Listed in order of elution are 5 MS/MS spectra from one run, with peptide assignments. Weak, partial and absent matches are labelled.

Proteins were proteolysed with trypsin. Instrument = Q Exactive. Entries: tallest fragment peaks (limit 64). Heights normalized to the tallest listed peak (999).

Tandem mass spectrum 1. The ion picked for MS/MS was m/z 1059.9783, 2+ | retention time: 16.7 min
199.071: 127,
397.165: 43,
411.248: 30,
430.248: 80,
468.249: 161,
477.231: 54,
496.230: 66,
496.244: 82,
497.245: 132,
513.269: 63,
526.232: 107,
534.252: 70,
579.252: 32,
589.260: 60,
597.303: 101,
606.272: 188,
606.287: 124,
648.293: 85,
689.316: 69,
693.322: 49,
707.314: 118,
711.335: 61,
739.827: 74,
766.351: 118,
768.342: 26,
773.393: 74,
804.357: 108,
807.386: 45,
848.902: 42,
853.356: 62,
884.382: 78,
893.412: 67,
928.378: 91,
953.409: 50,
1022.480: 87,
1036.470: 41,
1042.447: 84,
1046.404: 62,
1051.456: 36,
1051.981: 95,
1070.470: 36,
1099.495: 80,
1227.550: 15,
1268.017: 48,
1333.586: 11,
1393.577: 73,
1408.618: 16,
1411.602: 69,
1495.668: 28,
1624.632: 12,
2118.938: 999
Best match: VDNALQ(-nh3)SGNSQESVTEQDSK - very low / VDN(-nh3)ALQSGNSQESVTEQDSK - very low
Annotated peaks (best match):
ion	m/z
precursor	2118.938
y5	606.272
b6-18	606.287
y6	707.314
y9	1022.480
b5-17	496.244
y14-17^2	739.827
y6-18	689.316
y8	893.412
b5	513.269
b7	711.335
y4	477.231
b7-18	693.322
precursor-17^2	1051.456
y14	1495.668
b8	768.342
y13	1408.618
y12-18	1333.586

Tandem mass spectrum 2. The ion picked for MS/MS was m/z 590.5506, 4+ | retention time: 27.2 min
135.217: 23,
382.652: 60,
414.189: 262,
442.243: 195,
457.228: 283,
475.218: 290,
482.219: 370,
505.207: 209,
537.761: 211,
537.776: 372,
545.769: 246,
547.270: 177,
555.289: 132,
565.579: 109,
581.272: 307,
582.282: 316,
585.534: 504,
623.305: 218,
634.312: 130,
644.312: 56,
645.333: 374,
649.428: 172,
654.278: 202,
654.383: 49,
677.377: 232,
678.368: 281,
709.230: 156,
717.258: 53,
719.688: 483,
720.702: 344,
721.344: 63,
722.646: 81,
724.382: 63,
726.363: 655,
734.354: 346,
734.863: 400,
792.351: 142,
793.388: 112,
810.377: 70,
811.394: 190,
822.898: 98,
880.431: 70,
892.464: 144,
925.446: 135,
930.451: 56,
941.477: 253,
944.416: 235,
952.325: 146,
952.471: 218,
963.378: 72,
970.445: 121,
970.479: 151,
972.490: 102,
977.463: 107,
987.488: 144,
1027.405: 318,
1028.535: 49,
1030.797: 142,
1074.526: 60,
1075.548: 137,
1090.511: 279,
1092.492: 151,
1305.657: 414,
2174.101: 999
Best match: unknown

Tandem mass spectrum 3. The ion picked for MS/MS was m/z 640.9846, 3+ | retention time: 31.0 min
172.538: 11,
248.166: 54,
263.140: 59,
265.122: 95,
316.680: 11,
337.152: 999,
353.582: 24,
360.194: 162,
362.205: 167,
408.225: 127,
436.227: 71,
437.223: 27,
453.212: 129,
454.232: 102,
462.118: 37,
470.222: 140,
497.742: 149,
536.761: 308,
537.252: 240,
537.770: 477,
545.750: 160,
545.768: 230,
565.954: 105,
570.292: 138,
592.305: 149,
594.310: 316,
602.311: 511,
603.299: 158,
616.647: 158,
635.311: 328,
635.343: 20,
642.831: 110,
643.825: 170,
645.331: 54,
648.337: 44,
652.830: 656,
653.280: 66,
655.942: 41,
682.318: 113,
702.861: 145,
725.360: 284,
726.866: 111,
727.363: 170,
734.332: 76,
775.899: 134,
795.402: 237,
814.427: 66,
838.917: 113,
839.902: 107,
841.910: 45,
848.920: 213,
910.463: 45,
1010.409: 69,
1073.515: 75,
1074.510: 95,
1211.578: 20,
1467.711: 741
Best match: EPQVYTLPPSREEM(ox)TK - very low
Annotated peaks:
ion	m/z
b3-18	337.152
y12	1467.711
y11^2	652.830
y10^2	602.311
precursor-17^3	635.311
y9-18^2	536.761
y12-18^2	725.360
y9-17^2	537.252
y9^2	545.768
y11-18^2	643.825
y14-18^2	838.917
b4	454.232
b4-18	436.227
y5	653.280
int VY	263.140
b8-18	910.463

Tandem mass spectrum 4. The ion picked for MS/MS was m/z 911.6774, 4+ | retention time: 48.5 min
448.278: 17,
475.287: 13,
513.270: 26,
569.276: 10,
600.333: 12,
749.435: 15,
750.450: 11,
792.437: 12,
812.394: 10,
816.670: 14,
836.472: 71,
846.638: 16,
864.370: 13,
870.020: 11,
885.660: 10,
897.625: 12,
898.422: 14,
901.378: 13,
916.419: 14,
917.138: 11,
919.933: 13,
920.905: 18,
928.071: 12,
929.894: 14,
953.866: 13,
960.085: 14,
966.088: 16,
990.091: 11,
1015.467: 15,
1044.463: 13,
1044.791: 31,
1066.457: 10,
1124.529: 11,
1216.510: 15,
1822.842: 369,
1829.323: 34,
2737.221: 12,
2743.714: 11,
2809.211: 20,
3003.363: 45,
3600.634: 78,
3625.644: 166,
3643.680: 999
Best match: VDNALQSGNSQESVTEQDSKDSTYSLSSTLTLSK and an aluminium ion in place of three protons (+23.958 Da), position not fixed by the fragments - low
Annotated peaks:
ion	m/z
precursor	3643.680
y8	836.472
y28	3003.363
y29^3+i	1044.791
b5	513.270
y4	448.278
y7	749.435
y29^3	1044.463
y9^2	475.287
y17-18^2	919.933
y11^2	600.333

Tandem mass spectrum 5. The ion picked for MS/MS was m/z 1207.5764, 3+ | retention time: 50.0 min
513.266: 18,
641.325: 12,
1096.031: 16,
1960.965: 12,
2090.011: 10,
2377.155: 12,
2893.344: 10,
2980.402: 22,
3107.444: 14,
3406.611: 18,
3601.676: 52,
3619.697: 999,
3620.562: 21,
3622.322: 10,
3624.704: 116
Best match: VDNALQSGNSQESVTEQDSKDSTYSLSSTLTLSK isolated at M+1 - very low / VDNALQSGN(deam)SQESVTEQDSKDSTYSLSSTLTLSK - very low / VDNALQSGNSQ(deam)ESVTEQDSKDSTYSLSSTLTLSK - very low
Annotated peaks (best match):
ion	m/z
precursor	3619.697
b5	513.266
y20^2	1096.031
y29	3107.444
b6	641.325
y22	2377.155
y18	1960.965
y19	2090.011